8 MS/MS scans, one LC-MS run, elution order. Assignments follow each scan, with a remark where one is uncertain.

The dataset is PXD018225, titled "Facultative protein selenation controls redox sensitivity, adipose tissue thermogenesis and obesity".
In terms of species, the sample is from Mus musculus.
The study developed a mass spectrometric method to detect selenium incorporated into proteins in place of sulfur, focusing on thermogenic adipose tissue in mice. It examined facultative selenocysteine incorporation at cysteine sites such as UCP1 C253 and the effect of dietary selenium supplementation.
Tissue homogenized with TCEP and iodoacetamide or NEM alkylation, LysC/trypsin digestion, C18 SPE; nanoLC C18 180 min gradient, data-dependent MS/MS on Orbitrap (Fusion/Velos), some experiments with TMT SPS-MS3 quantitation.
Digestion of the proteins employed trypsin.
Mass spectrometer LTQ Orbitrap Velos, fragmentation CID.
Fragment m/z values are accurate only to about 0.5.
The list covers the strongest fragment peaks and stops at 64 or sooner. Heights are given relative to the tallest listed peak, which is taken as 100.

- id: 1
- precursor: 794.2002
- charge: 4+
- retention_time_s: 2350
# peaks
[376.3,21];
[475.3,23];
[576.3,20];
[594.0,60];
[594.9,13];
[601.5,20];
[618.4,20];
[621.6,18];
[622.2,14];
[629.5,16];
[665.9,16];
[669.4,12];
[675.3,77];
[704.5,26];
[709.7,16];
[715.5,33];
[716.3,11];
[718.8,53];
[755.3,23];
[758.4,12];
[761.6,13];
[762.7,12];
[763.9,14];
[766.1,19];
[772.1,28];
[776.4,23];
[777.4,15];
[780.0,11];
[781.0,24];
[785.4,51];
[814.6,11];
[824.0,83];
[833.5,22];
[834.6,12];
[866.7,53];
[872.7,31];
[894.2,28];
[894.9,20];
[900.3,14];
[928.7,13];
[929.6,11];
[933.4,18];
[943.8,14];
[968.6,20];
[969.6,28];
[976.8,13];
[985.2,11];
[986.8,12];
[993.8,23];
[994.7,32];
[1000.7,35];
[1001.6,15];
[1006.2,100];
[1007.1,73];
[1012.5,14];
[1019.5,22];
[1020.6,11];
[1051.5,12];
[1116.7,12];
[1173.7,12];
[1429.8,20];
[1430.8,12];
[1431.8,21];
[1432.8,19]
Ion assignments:
ion	m/z
y1 +K[TMT6plex]	376.3
y2 +V	475.3
y3 +T	576.3
y4 +Q	704.5
y5 +E	833.5
y6 +W	1019.5
y10^2	872.7
y13^2 +DQD	1051.5
b6^2	594.0
b8 +QD	1429.8
b8^2	715.5
b9^2 +K[TMT6plex]	894.2
b10^2 +V	943.8
b11^3 +H	675.3
b12^3 +M	718.8
b14^3 +WE	824.0
b15^3 +Q	866.7
y12-H2O^2	985.2
y5 iso1	834.6
y6 iso1	1020.6
b8 iso1	1430.8
Possible sequences:
- [TMT6plex]-NQLK[TMT6plex]EDQDK[TMT6plex]VHMWEQTVK[TMT6plex] isolated at M+1, probability 99%
Modified residues: a TMT 6/10/11-plex tag on the N-terminus, a TMT 6/10/11-plex tag on K4, a TMT 6/10/11-plex tag on K9 and a TMT 6/10/11-plex tag on K18

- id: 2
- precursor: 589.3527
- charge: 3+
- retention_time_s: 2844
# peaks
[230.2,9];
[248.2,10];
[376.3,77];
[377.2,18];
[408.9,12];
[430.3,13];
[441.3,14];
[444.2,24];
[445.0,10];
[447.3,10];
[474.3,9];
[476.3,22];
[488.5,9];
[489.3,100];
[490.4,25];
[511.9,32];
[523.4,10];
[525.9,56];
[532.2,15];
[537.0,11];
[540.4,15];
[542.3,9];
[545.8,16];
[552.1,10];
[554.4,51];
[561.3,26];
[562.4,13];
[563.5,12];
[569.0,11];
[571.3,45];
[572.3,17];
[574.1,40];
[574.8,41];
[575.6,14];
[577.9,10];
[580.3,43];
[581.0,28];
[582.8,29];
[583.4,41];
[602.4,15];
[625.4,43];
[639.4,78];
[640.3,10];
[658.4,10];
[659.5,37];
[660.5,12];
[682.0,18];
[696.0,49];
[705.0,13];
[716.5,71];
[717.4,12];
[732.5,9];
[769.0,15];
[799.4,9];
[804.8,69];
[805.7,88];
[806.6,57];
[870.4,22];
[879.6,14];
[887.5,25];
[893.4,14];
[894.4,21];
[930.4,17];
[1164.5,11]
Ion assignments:
ion	m/z
y1 +K[TMT6plex]	376.3
y2 +L	489.3
y3 +L	602.4
y4 +G	659.5
y5 +G	716.5
y6 +Y	879.6
y9^2 +FGA	577.9
b5^2	408.9
b6 +A	887.5
b6^2	444.2
b7^2 +Y	525.9
b8^2 +G	554.4
b9 +G	1164.5
b9^2	582.8
b10^2 +L	639.4
b11^2 +L	696.0
b5-NH3	799.4
y1 iso1	377.2
y2 iso1	490.4
y4 iso1	660.5
y5 iso1	717.4
Possible sequences:
- [TMT6plex]-RT[Formyl]PFGAYGGLLK[TMT6plex], probability 80%

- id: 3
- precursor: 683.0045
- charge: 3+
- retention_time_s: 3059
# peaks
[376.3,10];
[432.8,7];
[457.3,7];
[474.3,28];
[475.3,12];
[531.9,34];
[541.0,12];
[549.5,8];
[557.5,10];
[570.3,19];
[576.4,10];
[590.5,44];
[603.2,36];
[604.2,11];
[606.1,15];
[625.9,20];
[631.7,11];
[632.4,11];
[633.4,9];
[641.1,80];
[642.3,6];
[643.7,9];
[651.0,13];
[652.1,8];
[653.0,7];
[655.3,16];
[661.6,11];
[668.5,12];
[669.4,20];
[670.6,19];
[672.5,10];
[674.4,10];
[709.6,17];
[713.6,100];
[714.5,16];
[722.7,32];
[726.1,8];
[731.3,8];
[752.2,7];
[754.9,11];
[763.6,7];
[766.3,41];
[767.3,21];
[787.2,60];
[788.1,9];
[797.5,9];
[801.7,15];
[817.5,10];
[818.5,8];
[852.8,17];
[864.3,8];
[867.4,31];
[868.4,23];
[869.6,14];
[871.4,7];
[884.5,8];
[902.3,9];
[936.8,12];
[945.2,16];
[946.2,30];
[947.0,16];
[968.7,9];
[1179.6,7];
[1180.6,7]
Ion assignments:
ion	m/z
y4	474.3
y5 +E	603.2
y6 +Y	766.3
y7 +T	867.4
b5	763.6
b6^2 +T	432.8
b8^2 +SE	541.0
b9 +V	1179.6
b9^2	590.5
b10^2 +T	641.1
b11^2 +Y	722.7
b12^2 +E	787.2
b15^2 +PDS	936.8
y4-NH3	457.3
b8-H2O^2	531.9
b11-H2O^2	713.6
y4 iso1	475.3
y5 iso1	604.2
y6 iso1	767.3
Possible sequences:
- [TMT6plex]-AVTDFTSEVTYEPDSR isolated at M+1, probability 90%
Modified residues: a TMT 6/10/11-plex tag on the N-terminus

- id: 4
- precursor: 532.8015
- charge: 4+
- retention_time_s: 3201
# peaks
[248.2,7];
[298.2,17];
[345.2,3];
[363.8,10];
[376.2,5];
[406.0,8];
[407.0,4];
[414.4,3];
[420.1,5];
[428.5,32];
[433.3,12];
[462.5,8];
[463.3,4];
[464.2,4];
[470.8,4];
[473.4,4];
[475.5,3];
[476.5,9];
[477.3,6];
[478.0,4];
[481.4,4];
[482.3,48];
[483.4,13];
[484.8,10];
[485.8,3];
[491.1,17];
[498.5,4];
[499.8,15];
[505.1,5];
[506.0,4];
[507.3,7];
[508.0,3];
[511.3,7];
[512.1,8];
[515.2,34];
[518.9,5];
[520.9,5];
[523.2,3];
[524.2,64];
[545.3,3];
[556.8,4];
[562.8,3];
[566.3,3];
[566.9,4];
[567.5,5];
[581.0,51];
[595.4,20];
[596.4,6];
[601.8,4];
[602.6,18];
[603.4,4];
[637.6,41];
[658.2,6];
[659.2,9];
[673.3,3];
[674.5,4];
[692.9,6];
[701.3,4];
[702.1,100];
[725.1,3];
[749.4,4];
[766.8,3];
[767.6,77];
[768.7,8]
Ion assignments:
ion	m/z
y1 +K[TMT6plex]	376.2
y2 +G	433.3
y12^2	767.6
b12^2	702.1
Possible sequences:
- [TMT6plex]-LPGPTVSASYSLEYGK[TMT6plex] isolated at M+1, probability 50%

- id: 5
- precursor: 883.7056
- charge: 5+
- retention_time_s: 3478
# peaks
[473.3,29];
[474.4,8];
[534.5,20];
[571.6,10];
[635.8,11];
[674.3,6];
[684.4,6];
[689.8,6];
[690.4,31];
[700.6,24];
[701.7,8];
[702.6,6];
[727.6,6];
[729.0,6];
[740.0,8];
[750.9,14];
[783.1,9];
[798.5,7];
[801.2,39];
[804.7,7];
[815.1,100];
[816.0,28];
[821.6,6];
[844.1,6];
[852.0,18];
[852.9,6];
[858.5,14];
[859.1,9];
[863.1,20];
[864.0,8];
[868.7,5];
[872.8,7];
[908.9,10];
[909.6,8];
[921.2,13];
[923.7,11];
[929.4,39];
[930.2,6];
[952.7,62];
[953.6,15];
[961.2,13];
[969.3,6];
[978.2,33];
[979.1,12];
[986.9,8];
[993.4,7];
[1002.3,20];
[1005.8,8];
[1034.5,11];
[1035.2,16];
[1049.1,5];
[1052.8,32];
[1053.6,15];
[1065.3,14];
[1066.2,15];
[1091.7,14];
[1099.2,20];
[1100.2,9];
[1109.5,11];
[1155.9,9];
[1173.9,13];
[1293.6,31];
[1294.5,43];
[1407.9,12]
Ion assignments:
ion	m/z
y8^2	801.2
y11^2 +STD	952.7
y12^2 +V	1002.3
y13^2 +T	1052.8
y14^2 +L	1109.5
y15^2 +E	1173.9
y15^3	783.1
y19^3	929.4
y21^3 +GD	986.9
y22^3 +G	1005.8
y24^3 +EE	1091.7
b6^2	571.6
b9^2 +EEG	729.0
b11^2 +GD	815.1
b13^2 +PD	921.2
b14^2 +N	978.2
b15^2 +I	1034.5
b16^2 +E	1099.2
b17^2 +L	1155.9
b2 or b8^2	700.6
y9^2 or y17^3	858.5
Possible sequences:
- [TMT6plex]-LK[TMT6plex]QAIEEEGGDPDNIELTVSTDTPNK[TMT6plex]K[TMT6plex]PTK[TMT6plex] isolated at M+1, probability 95%
Modified residues: a TMT 6/10/11-plex tag on the N-terminus, a TMT 6/10/11-plex tag on K2, a TMT 6/10/11-plex tag on K26, a TMT 6/10/11-plex tag on K27 and a TMT 6/10/11-plex tag on K30

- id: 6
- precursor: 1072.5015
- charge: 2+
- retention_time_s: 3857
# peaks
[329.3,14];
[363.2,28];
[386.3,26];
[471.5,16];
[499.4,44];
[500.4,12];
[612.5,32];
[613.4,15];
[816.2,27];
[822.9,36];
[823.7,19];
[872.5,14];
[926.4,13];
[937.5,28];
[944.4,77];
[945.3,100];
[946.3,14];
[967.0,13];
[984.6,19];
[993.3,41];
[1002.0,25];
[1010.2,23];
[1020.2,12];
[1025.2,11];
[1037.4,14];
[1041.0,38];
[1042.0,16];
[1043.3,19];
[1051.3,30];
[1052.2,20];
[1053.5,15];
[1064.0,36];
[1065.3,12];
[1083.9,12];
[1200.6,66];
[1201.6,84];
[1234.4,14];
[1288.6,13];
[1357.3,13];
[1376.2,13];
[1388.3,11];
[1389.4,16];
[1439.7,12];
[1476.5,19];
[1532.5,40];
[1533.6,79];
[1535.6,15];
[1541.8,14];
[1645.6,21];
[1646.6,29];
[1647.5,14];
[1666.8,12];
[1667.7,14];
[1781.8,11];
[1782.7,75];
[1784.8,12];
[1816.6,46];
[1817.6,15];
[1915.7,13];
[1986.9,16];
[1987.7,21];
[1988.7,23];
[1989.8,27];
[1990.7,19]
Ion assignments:
ion	m/z
y3 +MGR	363.2
y8	944.4
y13	1532.5
y14 +I	1645.6
y14^2	823.7
b1 +[TMT6plex]-V	329.3
b2 +G	386.3
b3 +L	499.4
b4 +I	612.5
b7 +GSC[Nethylmaleimide]	984.6
b9 +TN[Deamidated]	1200.6
b13	1666.8
b14 +D	1781.8
y8-H2O	926.4
a3	471.5
b3 iso1	500.4
b4 iso1	613.4
b13 iso1	1667.7
Possible sequences:
- [TMT6plex]-VGLIGSC[Nethylmaleimide]TN[Deamidated]SSYEDMGR, probability 99%
Modified residues: a TMT 6/10/11-plex tag on the N-terminus, N-ethylmaleimide on C7 and deamidation on N9

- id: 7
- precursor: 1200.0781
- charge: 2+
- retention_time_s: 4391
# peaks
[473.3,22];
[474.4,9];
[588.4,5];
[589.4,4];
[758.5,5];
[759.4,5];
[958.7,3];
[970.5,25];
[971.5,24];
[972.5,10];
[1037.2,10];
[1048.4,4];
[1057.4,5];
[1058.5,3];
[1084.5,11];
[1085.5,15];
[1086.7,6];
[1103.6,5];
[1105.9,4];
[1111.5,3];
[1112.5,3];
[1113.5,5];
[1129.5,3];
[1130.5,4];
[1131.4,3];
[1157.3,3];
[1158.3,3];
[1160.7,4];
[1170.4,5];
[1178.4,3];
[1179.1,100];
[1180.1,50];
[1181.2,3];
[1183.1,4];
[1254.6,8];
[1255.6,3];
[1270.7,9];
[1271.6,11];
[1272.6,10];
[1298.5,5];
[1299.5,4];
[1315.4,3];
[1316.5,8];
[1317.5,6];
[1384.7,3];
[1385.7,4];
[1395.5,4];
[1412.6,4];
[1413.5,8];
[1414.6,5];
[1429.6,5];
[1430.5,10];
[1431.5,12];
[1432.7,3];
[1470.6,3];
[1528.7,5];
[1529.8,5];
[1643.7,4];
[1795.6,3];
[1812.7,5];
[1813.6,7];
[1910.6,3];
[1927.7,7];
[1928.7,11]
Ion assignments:
ion	m/z
y2 +PK[TMT6plex]	473.3
y3 +D	588.4
y5 +GI	758.5
y7 +PD	970.5
y8 +N	1084.5
y9 +W	1270.7
y11 +SI	1470.6
y16^2	958.7
b11	1129.5
b13 +WN	1429.6
b11-H2O	1111.5
b12-NH3	1298.5
b13-NH3	1412.6
y2 iso1	474.4
b12-NH3 iso1	1299.5
Possible sequences:
- C[Nethylmaleimide]VGVGESDGSIWNPDGIDPK[TMT6plex], probability 90%
Modified residues: N-ethylmaleimide on C1 and a TMT 6/10/11-plex tag on K20

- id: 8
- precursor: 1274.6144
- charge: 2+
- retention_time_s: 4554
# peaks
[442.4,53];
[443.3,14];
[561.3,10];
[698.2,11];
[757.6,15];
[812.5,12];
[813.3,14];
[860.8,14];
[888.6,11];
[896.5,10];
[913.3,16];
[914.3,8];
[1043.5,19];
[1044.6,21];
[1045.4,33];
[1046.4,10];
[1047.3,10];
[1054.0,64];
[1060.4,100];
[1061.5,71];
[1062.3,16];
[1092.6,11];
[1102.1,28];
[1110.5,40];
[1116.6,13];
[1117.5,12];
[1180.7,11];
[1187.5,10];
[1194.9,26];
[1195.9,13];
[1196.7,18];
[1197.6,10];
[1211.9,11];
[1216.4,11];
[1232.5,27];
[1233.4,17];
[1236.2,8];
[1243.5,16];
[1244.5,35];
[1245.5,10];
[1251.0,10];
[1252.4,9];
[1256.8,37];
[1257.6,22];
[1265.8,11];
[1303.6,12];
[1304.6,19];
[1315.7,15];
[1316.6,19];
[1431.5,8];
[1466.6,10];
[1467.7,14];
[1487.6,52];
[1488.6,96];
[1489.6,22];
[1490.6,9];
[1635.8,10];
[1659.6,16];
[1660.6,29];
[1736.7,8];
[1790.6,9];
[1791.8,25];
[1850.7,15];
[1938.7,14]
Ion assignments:
ion	m/z
y6	561.3
y7 +H	698.2
y8 +N	812.5
y9 +T	913.3
y10 +F	1060.4
y12 +GD	1232.5
y13 +A	1303.6
y15 +C[Nethylmaleimide]Q[Deamidated]	1660.6
y16 +M	1791.8
y17 +F	1938.7
y19^2 +PA	1054.0
y20^2 +I	1110.5
b2 +[TMT6plex]-VI	442.4
b5 +PAF	757.6
b6 +M	888.6
b7 +C[Nethylmaleimide]	1116.6
b9 +Q[Deamidated]A	1316.6
b11 +GD	1488.6
b12 +F	1635.8
b13 +T	1736.7
b14 +N	1850.7
b20^2	1187.5
y10-NH3	1043.5
y16^2 or y9-NH3	896.5
prec-H2O^2	1265.8
b2 iso1	443.3
y9 iso1	914.3
y10 iso1	1061.5
y12 iso1	1233.4
b11 iso1	1489.6
Possible sequences:
- [TMT6plex]-VIPAFMC[Nethylmaleimide]Q[Deamidated]AGDFTNHNGTGGR, probability 45%
- [TMT6plex]-VIPAFMC[Nethylmaleimide]QAGDFTN[Deamidated]HNGTGGR, probability 25%
- [TMT6plex]-VIPAFMC[Nethylmaleimide]QAGDFTNHNGTGGR isolated at M+1, probability 15%
Deamidation and a 13C precursor both add about 1 Da.